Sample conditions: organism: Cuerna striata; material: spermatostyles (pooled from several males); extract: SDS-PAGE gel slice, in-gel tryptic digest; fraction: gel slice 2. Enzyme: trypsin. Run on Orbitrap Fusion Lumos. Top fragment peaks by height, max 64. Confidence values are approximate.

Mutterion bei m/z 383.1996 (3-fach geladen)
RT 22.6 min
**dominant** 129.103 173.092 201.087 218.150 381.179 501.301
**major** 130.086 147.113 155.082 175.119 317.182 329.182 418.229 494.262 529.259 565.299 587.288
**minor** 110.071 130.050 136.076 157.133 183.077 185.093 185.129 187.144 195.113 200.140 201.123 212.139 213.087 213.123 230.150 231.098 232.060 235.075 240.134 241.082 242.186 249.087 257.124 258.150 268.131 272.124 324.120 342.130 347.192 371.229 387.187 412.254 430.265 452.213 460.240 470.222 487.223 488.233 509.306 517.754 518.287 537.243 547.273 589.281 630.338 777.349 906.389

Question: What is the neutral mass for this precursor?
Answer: (m/z − 1.00728) × 3 = 1146.577 Da.

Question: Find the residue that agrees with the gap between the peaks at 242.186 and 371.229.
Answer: The residue matching the gap of 129.043 is glutamate (E), residue mass 129.043.

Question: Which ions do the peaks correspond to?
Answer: 147.113 y1, 218.150 y2, 347.192 y3, 418.229 y4, 547.273 y5, 517.754 y9^2, 242.186 b2, 371.229 b3, 129.103 y1-H2O, 130.086 y1-NH3, 200.140 y2-H2O, 201.123 y2-NH3, 329.182 y3-H2O, 529.259 y5-H2O, 272.124 internal AEA, 387.187 internal KEE, 488.233 internal KEET

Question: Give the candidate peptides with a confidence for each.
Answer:
* IKEETEAEAK [almost certain]

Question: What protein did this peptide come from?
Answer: Uncharacterized protein (g.19952, A0A1B6GMB1, Cuerna arida), residues 320 to 329 (shared; other genes: 2).

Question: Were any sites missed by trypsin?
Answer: Count: 1. Location: after K2.

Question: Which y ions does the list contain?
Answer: y1, y2, y3, y4, y5 and y9.

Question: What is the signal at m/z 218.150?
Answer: m/z 218.150 represents y2, namely the last 2 residues (AK), charge 1+.